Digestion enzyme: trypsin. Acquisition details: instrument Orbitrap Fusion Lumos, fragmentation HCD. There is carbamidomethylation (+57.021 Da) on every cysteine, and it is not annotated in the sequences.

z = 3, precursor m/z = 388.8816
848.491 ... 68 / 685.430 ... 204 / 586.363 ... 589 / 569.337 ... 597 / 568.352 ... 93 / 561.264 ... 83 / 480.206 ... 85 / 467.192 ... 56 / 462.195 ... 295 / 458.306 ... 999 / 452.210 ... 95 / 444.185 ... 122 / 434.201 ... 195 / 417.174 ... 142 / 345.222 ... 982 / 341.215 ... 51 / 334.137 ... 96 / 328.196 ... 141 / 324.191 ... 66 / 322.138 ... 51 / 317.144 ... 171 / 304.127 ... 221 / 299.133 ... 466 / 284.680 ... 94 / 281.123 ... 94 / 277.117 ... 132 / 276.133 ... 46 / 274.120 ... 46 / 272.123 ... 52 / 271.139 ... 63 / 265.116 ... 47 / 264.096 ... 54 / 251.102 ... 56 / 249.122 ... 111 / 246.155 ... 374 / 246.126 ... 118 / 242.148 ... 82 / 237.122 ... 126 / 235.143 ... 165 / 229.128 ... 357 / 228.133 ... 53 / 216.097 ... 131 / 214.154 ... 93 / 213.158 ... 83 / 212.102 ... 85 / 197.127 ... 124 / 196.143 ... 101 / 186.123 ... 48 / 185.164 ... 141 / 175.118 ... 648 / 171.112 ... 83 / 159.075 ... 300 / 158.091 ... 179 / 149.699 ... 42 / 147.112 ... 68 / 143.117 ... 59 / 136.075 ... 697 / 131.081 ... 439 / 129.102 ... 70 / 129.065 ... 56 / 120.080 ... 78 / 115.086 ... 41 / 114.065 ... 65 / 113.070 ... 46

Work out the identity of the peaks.
175.118: y1
246.155: y2
345.222: y3
458.306: y4
586.363: y5
685.430: y6
848.491: y7
159.075: b2
216.097: b3
317.144: b4
480.206: b5
158.091: y1-NH3
229.128: y2-NH3
328.196: y3-NH3
569.337: y5-NH3
299.133: b4-H2O
462.195: b5-H2O
561.264: b6-H2O
131.081: a2
452.210: a5
129.065: int(AG)
143.117: int(VA-CO)
171.112: int(VA)
185.164: int(IV-CO)
213.158: int(IV)
214.154: int(QI-CO)
228.133: int(VQ)
237.122: int(TY-CO)
242.148: int(QI)
265.116: int(TY)
304.127: int(GTY-H2O)
322.138: int(GTY)
341.215: int(VQI)
136.075: imm. Y

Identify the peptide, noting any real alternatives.
1. SAGTYVQIVAR: confident

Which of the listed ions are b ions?
b2, b3, b4 and b5.